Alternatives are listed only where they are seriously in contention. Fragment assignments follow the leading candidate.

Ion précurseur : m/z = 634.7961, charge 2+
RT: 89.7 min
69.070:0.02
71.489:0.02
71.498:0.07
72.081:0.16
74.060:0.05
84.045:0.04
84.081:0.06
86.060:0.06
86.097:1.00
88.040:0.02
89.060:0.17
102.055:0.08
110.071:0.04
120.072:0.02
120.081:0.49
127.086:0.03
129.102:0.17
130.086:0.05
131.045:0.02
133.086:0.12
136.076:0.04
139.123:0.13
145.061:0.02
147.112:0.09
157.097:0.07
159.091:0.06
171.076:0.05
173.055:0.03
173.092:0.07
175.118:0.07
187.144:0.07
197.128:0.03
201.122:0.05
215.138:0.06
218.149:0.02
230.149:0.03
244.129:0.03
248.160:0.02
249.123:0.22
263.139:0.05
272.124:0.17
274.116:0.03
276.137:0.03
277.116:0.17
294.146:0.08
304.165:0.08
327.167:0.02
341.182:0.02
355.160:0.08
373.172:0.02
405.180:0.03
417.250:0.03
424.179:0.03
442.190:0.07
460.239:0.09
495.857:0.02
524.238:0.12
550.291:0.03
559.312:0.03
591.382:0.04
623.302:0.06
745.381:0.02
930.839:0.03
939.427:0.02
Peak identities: 72.081 -> immonium V, 74.060 -> immonium T, 84.045 -> immonium E-H2O, 84.081 -> immonium K-NH3, 86.097 -> immonium L/I, 88.040 -> immonium D, 102.055 -> immonium E, 129.102 -> y1-H2O+, 130.086 -> y1-NH3+, 131.045 -> a1+, 147.112 -> y1+, 159.091 -> immonium W, 187.144 -> internal LT-CO, 197.128 -> internal LT-H2O, 201.122 -> internal VT, 215.138 -> internal LT, 230.149 -> y2-CH4SO+, 244.129 -> a2+, 272.124 -> b2+, 274.116 -> internal SW, 276.137 -> y2-H2O+, 277.116 -> y2-NH3+, 294.146 -> y2+, 355.160 -> b3-H2O+, 373.172 -> b3+, 405.180 -> y3-H2O+, 442.190 -> b4-H2O+, 460.239 -> y4-CH4SO+, 524.238 -> y4+, 623.302 -> y5+
Leading candidate: (carb)-DLTSWVTEM(ox)K
Est. probability: 85%
Could also be: -
Molecular formula: C54H85N13O20S; Calculated mass: 1267.5755 Da; Precursor error: +1.7 ppm; Cleavages seen: 6 of 9; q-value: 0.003; Protein match: Spectrin alpha chain, non-erythrocytic 1 (SPTAN1, Q13813); Protein positions: 372-381; Neutral mass: 1267.578 Da; Order not fixed by the main ion series: D1-L2, S4-W5, T7-E8

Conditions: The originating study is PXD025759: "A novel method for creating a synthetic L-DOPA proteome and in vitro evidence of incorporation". The sample was prepared from Homo sapiens. Sample conditions: strain: SH-SY5Y; material: cell lysate tryptic digest (pooled, untreated cells); treatment: tyrosinase conversion; dose: tyrosinase:peptide 2:1. Proteins were proteolysed with trypsin. Spectra from Q Exactive.